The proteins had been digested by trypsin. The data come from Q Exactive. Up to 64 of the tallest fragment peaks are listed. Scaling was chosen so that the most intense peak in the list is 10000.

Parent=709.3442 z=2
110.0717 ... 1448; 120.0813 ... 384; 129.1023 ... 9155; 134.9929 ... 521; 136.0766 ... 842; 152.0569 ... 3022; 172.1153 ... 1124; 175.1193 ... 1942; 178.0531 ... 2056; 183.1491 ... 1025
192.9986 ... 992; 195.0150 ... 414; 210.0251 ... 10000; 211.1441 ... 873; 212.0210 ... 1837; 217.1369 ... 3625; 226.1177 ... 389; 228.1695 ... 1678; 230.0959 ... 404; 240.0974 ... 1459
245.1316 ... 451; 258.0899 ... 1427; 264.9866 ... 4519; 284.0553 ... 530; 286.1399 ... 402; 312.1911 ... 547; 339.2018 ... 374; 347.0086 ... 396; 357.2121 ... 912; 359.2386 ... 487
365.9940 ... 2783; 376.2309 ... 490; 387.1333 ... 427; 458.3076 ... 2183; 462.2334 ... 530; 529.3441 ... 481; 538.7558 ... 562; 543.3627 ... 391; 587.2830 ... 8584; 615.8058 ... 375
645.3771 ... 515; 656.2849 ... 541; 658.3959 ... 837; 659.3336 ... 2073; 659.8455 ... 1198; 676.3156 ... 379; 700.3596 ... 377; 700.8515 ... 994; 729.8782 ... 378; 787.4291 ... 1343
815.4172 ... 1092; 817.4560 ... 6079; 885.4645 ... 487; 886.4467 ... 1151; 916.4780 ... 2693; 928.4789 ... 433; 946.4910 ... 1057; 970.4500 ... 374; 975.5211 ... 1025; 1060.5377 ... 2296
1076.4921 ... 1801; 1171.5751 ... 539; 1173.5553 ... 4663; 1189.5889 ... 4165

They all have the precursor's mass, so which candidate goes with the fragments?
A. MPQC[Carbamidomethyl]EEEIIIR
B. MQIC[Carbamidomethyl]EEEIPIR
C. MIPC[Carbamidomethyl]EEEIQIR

C. The number of matched b and y ions is 2 for A, 2 for B and 10 for C.

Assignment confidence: confident
Fragment ions:
175.1193 y1
529.3441 y4
658.3959 y5
787.4291 y6
916.4780 y7
1076.4921 y8
538.7558 y8^2
1173.5553 y9
587.2830 y9^2
245.1316 b2
217.1369 a2
387.1333 int(PC[Carbamidomethyl]E)
Apparently also in the isolation window: VKENEPFDVALR [z=2] - b2 228.1695, b3 357.2121, y3 359.2386, y4 458.3076, y7 817.4560, y9 1060.5377, y10 1189.5889